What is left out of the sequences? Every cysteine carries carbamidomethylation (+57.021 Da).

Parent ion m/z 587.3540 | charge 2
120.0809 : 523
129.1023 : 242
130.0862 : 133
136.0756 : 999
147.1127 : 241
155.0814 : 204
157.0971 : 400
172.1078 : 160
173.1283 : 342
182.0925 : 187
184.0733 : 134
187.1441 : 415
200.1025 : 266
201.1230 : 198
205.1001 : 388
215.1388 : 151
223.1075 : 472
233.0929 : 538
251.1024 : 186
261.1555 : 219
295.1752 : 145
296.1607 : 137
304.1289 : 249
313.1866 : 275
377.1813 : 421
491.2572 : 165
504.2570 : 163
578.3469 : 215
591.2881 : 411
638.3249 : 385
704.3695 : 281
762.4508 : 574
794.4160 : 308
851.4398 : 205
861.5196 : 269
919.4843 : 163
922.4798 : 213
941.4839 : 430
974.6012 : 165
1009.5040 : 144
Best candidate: QALVGFAQVIK (confidence 90%)
Mods: none; Chemical formula: C55H92N14O14; Monoisotopic mass: 1172.6917 Da; Share of listed intensity explained: 30%; Bonds covered: 4 of 10; Organism: Phaffia rhodozyma; Measured neutral mass: 1172.693 Da; Order not shown by the fragments: Q1-A2, G5-I10
Interpreted peaks:
120.0809 : 523 (Imm-F)
129.1023 : 242 (y1-18)
130.0862 : 133 (y1-17)
136.0756 : 999 (?)
147.1127 : 241 (y1)
155.0814 : 204 (?)
157.0971 : 400 (?)
172.1078 : 160 (a2)
173.1283 : 342 (?)
182.0925 : 187 (b2-18)
184.0733 : 134 (?)
187.1441 : 415 (?)
200.1025 : 266 (b2)
201.1230 : 198 (?)
205.1001 : 388 (?)
215.1388 : 151 (?)
223.1075 : 472 (?)
233.0929 : 538 (?)
251.1024 : 186 (?)
261.1555 : 219 (?)
295.1752 : 145 (b3-18)
296.1607 : 137 (b3-17)
304.1289 : 249 (?)
313.1866 : 275 (b3)
377.1813 : 421 (?)
491.2572 : 165 (?)
504.2570 : 163 (?)
578.3469 : 215 (precursor-18(2+))
591.2881 : 411 (?)
638.3249 : 385 (?)
704.3695 : 281 (?)
762.4508 : 574 (y7)
794.4160 : 308 (?)
851.4398 : 205 (?)
861.5196 : 269 (y8)
919.4843 : 163 (?)
922.4798 : 213 (?)
941.4839 : 430 (?)
974.6012 : 165 (y9)
1009.5040 : 144 (?)
Probably mixed in: YSAFLSGWGGK [z=2] - b2 251.10 | y3 261.16 | y5 504.26 | y6 591.29 | y7 704.37 | y8 851.44 | y9 922.48 | y10 1009.50

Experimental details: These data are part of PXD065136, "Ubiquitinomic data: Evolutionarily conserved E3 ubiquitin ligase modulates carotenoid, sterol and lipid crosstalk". The sample is from Phaffia rhodozyma. The sample: strain: CBS 6938; material: cells; time: 12 h culture; extract: K-ε-GG ubiquitin remnant peptide enrichment. Digest: trypsin. Measured on Q Exactive HF-X (HCD).